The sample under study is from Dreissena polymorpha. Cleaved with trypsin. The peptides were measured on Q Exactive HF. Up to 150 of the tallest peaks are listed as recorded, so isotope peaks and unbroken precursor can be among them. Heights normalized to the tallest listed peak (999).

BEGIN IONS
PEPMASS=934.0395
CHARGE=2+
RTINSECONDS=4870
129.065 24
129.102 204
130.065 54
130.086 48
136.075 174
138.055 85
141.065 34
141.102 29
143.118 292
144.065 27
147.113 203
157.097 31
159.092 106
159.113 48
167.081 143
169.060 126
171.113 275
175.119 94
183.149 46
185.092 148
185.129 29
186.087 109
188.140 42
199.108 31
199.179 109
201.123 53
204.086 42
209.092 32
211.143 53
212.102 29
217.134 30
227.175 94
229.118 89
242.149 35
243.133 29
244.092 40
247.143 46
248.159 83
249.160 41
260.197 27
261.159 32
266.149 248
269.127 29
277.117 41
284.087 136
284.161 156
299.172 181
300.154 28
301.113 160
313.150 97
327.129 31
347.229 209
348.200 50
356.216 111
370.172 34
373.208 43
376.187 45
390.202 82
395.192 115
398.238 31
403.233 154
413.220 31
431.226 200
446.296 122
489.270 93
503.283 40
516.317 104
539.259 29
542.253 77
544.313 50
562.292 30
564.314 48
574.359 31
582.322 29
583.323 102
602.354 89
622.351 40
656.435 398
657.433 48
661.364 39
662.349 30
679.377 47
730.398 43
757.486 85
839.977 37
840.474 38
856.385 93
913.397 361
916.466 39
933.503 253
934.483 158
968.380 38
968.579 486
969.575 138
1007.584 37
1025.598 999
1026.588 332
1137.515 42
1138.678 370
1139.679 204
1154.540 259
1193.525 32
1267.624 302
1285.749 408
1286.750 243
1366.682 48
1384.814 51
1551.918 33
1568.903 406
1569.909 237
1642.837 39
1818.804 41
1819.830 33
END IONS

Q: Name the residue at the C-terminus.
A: Lysine, i.e. K.

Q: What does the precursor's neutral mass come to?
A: Applying (m/z − 1.00728) × 2 yields 1866.064 Da.

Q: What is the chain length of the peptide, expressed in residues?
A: Peptide length = 18 residues.

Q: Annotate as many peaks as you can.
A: 147.113: y1, 260.197: y2, 347.229: y3, 446.296: y4, 656.435: y6, 757.486: y7, 968.579: y9, 1025.598: y10, 1138.678: y11, 1285.749: y12, 1384.814: y13, 1568.903: y15, 171.113: b2, 299.172: b3, 582.322: b6, 129.102: y1-H2O, 130.086: y1-NH3, 1007.584: y10-H2O, 839.977: y16-H2O 2+, 564.314: b6-H2O, 143.118: a2, 157.097: int. PS-CO, 167.081: int. PS-H2O, 183.149: int. PL-CO, 185.092: int. PS, 199.108: int. TP, 201.123: int. SI, 211.143: int. PL, 212.102: int. PN, 242.149: int. LQ, 247.143: int. VF, 261.159: int. FL, 266.149: int. PSV-H2O, 284.161: int. PSV, 313.150: int. QPS, 370.172: int. GPNT, 431.226: int. PSVF, 544.313: int. PSVFL, 622.351: int. PNTPLV, 657.433: y6 M+1, 840.474: y16-H2O 2+ M+1, 969.575: y9 M+1, 1139.679: y11 M+1, 1286.750: y12 M+1, 1569.909: y15 M+1

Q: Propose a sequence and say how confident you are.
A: {"GLQPSVFLGPNTPLVSIK": "99%"}
Probably co-isolated: IIEFVLQIGSTESNYR, charge 2, m/z 934.99; its peaks: 175.119: y1, 227.175: b2, 356.216: b3, 503.283: b4, 539.259: y4, 602.354: b5, 913.397: y8, 1154.540: y10, 1267.624: y11